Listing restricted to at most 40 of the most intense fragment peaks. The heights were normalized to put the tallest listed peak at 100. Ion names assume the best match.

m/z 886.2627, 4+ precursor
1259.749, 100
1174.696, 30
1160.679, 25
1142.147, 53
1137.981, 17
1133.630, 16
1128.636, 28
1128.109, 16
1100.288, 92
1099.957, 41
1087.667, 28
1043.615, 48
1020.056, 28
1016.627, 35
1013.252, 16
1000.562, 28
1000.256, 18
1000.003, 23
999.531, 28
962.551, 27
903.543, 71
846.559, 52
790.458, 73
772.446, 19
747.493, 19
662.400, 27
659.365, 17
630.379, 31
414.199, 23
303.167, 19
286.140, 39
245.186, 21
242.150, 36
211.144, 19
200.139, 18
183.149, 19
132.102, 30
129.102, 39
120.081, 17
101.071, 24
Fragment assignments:
| m/z | ion |
|---|---|
| 101.07 | imm Q |
| 120.08 | imm F |
| 132.10 | y1 |
| 183.15 | int. LP-CO |
| 211.14 | int. LP |
| 242.15 | int. IQ |
| 245.19 | y2 |
| 286.14 | b3 |
| 414.20 | b4 |
| 630.38 | b12²⁺ |
| 662.40 | y5 |
| 790.46 | y6 |
| 903.54 | y7 |
| 1016.63 | y8 |
| 1020.06 | b19-NH3²⁺ |
| 1043.62 | y28³⁺ |
| 1087.67 | y9 |
| 1099.96 | b30³⁺ |
| 1100.29 | b30³⁺+i |
| 1133.63 | y20-NH3²⁺ |
| 1142.15 | y20²⁺ |
| 1160.68 | b11 |
| 1174.70 | y10 |
| 1259.75 | b12 |
Peptide: GDIQPGIRLPLVPLAEEKEAQLSALLQRFNIL
Confidence in the match: 0.90
PTMs: none
Elemental formula: C161H269N43O46
Calculated monoisotopic mass: 3541.0032 Da
Mass error: +5.2 ppm
Backbone bonds with an ion: 12 of 31
From protein: 4-hydroxy-tetrahydrodipicolinate synthase (dapA, B2UMF2)
Location: 262-293
Residues whose order the peaks leave open: G1-I3, P5-L11, P13-L22, R28-N30

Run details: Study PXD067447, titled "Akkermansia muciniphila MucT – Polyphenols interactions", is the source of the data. Source organism: Akkermansia muciniphila ATCC BAA-835. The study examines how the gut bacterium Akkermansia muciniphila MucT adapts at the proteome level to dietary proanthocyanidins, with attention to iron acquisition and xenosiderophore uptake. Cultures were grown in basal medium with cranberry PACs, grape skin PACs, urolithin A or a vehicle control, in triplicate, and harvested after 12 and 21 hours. Experimental condition: strain: MucT (ATCC BAA-835); material: cells; medium: basal medium; treatment: vehicle control; time: 21 h. The proteins underwent trypsin digestion. Setup: Orbitrap Exploris 480, HCD.